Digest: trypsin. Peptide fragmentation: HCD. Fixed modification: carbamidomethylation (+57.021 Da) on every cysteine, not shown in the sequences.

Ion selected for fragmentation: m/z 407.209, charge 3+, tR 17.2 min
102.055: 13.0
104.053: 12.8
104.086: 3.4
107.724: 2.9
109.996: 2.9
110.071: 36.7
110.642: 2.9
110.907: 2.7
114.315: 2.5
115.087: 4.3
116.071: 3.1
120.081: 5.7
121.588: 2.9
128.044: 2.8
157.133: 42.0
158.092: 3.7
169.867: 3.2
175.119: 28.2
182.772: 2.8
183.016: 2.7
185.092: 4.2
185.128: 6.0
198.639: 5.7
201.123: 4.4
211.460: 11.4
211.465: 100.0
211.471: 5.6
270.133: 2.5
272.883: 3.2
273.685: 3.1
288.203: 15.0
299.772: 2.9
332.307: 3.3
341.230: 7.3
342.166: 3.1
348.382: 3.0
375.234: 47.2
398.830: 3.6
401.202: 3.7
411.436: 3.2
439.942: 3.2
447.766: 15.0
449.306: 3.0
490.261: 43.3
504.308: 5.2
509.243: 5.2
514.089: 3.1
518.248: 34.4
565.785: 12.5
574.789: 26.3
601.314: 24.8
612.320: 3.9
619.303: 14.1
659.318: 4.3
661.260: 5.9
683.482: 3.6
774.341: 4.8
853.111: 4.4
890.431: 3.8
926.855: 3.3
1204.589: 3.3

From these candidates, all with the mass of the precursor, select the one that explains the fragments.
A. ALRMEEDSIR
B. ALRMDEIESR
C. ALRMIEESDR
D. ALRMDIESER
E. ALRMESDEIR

Choice A (ALRMEEDSIR). Count of matched b and y ions: 10 for A, 5 for B, 5 for C, 5 for D and 8 for E.

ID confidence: 99%
Fragment matches: [(375.234, "y3"), (490.261, "y4"), (157.133, "a2"), (518.248, "y8^2"), (175.119, "y1"), (574.789, "y9^2"), (601.314, "b5"), (288.203, "y2"), (619.303, "y5"), (102.055, "immonium E"), (104.053, "immonium M"), (565.785, "y9-H2O^2"), (341.230, "b3"), (185.128, "b2"), (509.243, "y8-H2O^2"), (201.123, "internal SI"), (401.202, "parent-H2O^3"), (158.092, "y1-NH3")]